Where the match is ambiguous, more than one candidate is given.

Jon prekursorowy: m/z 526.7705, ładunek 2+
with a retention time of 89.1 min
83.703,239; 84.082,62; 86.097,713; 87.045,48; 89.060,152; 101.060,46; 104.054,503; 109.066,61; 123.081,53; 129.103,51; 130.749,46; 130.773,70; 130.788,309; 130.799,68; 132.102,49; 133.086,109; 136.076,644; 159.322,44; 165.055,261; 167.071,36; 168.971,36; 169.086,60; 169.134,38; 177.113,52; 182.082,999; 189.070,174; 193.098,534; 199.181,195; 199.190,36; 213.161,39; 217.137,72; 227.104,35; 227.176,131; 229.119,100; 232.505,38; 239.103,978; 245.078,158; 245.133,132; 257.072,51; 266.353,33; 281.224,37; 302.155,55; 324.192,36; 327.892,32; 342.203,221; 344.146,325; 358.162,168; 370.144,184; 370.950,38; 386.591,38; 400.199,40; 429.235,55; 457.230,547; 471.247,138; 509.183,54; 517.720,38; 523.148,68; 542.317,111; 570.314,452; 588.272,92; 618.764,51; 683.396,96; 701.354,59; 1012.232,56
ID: ILDEVIMGY - 0.99
PTMs: none
Precursor error: +0.4 ppm
Share of listed intensity explained: 69%
Cleavages seen: 7 of 8
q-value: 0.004
Taxon: Homo sapiens
Measured neutral mass: 1051.526 Da
Stretches of unproven order: none
Interpreted peaks: [(86.097, "L/I immonium"), (104.054, "M immonium"), (136.076, "Y immonium"), (182.082, "y1"), (189.070, "internal MG"), (199.181, "a2"), (213.161, "internal VI"), (217.137, "internal IM-CO"), (227.176, "b2"), (229.119, "internal LD"), (239.103, "y2"), (245.078, "internal DE"), (245.133, "internal IM"), (302.155, "internal IMG"), (324.192, "b3-H2O"), (342.203, "b3"), (344.146, "internal DEV"), (358.162, "internal LDE"), (370.144, "y3"), (457.230, "internal LDEV"), (471.247, "b4"), (542.317, "a5"), (570.314, "b5"), (683.396, "b6")]

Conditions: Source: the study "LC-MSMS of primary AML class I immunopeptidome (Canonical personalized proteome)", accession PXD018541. organism=Homo sapiens. Sample details: material: leukemic blasts; clinical group: acute myeloid leukemia; extract: MHC class I peptides. There was no protease digestion in this experiment. Which instrument? Q Exactive HF.